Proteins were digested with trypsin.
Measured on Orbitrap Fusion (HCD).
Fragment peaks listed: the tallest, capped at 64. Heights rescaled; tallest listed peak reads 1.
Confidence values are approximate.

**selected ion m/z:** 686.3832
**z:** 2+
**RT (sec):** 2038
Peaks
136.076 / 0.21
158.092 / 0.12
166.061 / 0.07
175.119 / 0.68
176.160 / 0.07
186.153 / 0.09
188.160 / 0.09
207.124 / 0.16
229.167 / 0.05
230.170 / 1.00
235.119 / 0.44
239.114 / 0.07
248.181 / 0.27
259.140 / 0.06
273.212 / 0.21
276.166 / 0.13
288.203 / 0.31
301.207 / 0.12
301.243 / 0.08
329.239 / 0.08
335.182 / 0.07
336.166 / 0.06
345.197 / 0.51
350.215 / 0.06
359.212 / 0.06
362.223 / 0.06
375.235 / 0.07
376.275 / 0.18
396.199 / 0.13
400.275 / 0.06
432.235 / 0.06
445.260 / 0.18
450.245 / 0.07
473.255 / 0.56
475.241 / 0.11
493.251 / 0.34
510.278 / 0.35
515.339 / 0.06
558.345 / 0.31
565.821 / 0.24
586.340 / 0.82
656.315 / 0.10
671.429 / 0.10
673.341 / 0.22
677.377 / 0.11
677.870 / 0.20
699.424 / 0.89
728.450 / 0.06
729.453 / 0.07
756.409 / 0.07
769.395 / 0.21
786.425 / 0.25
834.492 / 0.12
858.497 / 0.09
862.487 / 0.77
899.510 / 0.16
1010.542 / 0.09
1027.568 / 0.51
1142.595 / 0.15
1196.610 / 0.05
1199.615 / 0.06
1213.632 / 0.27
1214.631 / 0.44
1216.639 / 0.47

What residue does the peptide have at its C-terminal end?
Arginine, R.

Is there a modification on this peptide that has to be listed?
Yes, it has a TMT 6/10/11-plex tag on the N-terminus.

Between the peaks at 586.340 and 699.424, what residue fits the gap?
The separation is 113.084, consistent with leucine or isoleucine (L/I) at residue mass 113.084.

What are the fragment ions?
136.076	immonium Y
158.092	y1-NH3
175.119	y1
207.124	internal PH-CO
230.170	cleaved tag
235.119	internal PH
239.114	internal HT
259.140	y2-NH3
276.166	y2
336.166	internal PHT
345.197	b1
396.199	y3-NH3
445.260	a2
473.255	b2
493.251	y4-NH3
510.278	y4
558.345	a3
586.340	b3
656.315	y5-NH3
671.429	a4
673.341	y5
677.377	parent-H2O++
677.870	parent-NH3++
699.424	b4
769.395	y6-NH3
786.425	y6
834.492	a5
862.487	b5
899.510	y7
1010.542	y8-NH3
1027.568	y8

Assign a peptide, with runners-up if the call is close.
(tmt)-DQIIYPHTR, 0.99

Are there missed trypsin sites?
Zero.

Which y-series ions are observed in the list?
y1, y2, y4, y5, y6, y7 and y8.